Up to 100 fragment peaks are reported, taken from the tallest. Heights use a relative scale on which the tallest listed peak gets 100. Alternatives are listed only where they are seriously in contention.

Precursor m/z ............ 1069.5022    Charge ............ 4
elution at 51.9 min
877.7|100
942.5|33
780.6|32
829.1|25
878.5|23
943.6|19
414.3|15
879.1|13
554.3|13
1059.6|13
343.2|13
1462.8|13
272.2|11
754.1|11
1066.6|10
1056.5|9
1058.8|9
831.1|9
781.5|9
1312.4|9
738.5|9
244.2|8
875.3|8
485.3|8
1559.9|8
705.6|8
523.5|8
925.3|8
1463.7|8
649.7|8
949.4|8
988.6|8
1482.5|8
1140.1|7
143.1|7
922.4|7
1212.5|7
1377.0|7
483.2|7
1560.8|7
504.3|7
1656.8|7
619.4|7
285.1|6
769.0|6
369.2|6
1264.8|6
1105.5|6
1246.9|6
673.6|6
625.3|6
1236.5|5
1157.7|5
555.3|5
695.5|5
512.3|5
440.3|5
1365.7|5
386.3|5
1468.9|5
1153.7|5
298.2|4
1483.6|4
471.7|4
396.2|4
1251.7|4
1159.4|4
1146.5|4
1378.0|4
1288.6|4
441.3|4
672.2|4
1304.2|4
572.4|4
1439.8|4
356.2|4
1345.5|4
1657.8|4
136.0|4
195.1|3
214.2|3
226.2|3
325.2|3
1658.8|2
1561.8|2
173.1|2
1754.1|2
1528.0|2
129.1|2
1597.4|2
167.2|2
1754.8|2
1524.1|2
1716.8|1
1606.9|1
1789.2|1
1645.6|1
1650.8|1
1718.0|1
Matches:
1. AAEAAASAYYNPGNPHNVYM[+15.9949]PTSQPPPPPYYPPEDKKTQ [0.99]
Modifications: oxidation on M20
Calculated mass: 4273.9691 Da
Bond coverage: 17 of 38
Protein match: WW domain-binding protein 2 (WBP2, Q969T9)
Observed mass: 4273.980 Da
Residues whose order the peaks leave open: A8-N17, V18-Y19, M20-Q24, P29-Y30, P32-E34, K36-Q39
Fragment assignments: y1-H2O 129.1; b2 143.1; a3 244.2; b3 272.2; b4-H2O 325.2; b4 343.2; a5 386.3; b5-H2O 396.2; b5 414.3; b6 485.3; y4 504.3; b7-H2O 554.3; b7-H2O 13C 555.3; b7 572.4; y5 619.4; b8-H2O 625.3; y13++ 780.6; y14++ 829.1; y15++ 877.7; y8 942.5; y8 13C 943.6; b11-NH3 1066.6; y9 1105.5; y20++ 1157.7; y10-NH3 1251.7; y22++ 1288.6; y11 1365.7; y12 1462.8; y12 13C 1463.7; y13 1559.9; y13 13C 1560.8; y14 1656.8; y14 13C 1657.8

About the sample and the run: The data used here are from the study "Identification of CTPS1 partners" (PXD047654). The sample is from Homo sapiens. Sample details: strain: HEK293T; material: cells; extract: GFP-Trap immunoprecipitate, on-bead tryptic digest. The peptides come from proteins digested with trypsin. Recorded with HCD fragmentation (instrument: Orbitrap Fusion). Fragments were measured at unit resolution, so match them within 0.5 m/z.